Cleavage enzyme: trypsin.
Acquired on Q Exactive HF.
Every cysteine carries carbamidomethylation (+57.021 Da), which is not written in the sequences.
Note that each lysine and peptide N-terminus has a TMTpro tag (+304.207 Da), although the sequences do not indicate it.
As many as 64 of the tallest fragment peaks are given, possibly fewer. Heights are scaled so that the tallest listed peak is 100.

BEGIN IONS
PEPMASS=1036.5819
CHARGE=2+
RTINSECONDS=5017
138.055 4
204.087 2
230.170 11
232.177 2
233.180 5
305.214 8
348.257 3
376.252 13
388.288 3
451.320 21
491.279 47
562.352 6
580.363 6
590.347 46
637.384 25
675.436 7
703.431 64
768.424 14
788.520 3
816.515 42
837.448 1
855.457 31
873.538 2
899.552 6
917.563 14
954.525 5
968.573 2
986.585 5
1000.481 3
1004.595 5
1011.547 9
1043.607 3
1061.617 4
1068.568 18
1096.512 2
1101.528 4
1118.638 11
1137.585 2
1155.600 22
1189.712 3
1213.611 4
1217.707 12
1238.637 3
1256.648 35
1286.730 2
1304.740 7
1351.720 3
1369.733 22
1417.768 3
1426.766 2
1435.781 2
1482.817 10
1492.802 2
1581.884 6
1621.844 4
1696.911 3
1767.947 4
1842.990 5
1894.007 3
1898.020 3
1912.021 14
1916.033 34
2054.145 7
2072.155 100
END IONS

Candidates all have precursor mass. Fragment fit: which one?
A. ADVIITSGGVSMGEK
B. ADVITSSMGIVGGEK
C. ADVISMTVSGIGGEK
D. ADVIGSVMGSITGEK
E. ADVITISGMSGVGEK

Choice A (ADVIITSGGVSMGEK).

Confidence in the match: 0.99
Explained peaks:
451.320: y1
580.363: y2
637.384: y3
768.424: y4
855.457: y5
954.525: y6
1011.547: y7
1068.568: y8
1155.600: y9
1256.648: y10
1369.733: y11
1482.817: y12
1581.884: y13
1696.911: y14
376.252: b1
491.279: b2
590.347: b3
703.431: b4
816.515: b5
917.563: b6
1004.595: b7
1061.617: b8
1118.638: b9
1217.707: b10
1304.740: b11
1435.781: b12
1492.802: b13
1621.844: b14
837.448: y5-H2O
1137.585: y9-H2O
1238.637: y10-H2O
1351.720: y11-H2O
899.552: b6-H2O
986.585: b7-H2O
1043.607: b8-H2O
1286.730: b11-H2O
1417.768: b12-H2O
348.257: a1
562.352: a3
675.436: a4
788.520: a5
1189.712: a10
2072.155: prec
305.214: intact tag